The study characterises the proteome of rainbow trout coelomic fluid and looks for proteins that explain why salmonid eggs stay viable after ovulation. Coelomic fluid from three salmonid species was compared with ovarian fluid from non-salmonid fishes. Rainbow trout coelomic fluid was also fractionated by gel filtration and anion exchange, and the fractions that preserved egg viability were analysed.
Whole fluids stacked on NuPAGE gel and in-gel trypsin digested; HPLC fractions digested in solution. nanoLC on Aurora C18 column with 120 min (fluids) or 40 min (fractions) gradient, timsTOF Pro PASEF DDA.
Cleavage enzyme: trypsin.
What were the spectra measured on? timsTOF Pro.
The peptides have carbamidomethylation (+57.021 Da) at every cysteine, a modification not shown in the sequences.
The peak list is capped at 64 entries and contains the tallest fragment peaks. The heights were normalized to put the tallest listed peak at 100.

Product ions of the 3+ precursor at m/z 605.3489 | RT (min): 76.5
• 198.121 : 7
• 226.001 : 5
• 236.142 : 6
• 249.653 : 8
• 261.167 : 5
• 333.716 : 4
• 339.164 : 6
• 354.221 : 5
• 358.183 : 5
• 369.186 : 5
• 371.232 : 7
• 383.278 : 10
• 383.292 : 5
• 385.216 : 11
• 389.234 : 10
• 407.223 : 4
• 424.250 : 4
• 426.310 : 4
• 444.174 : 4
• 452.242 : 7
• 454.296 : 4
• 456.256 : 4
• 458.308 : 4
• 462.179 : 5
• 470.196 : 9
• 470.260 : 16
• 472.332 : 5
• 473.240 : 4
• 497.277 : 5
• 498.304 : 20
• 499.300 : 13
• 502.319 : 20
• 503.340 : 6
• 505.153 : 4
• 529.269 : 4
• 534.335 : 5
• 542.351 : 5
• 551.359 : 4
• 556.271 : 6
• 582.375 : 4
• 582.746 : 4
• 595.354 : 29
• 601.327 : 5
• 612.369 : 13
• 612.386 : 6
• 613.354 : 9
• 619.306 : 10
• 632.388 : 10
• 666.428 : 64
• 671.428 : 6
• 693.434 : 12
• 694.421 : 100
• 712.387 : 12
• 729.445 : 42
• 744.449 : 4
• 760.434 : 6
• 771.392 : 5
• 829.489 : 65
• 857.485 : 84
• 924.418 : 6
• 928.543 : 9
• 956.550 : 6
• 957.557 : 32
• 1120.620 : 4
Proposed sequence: ILRDPVYVEVQLLEK [0.99]
Mods: none
Theoretical neutral mass: 1813.0349 Da
Error: -5.5 ppm
Share of listed intensity explained: 68%
Bonds covered: 9 of 14
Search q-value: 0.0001
Measured neutral mass: 1813.025 Da
Explained peaks: 249.653 -> b4^2; 369.186 -> RDP internal; 371.232 -> y3-H2O; 383.278 -> b3; 385.216 -> LRD internal; 389.234 -> y3; 470.260 -> b8-NH3^2; 498.304 -> b4; 502.319 -> y4; 595.354 -> b5; 612.369 -> y5-H2O; 613.354 -> y5-NH3; 666.428 -> a6; 694.421 -> b6; 729.445 -> y6; 829.489 -> a7; 857.485 -> b7; 956.550 -> b8; 957.557 -> y8; 1120.620 -> y9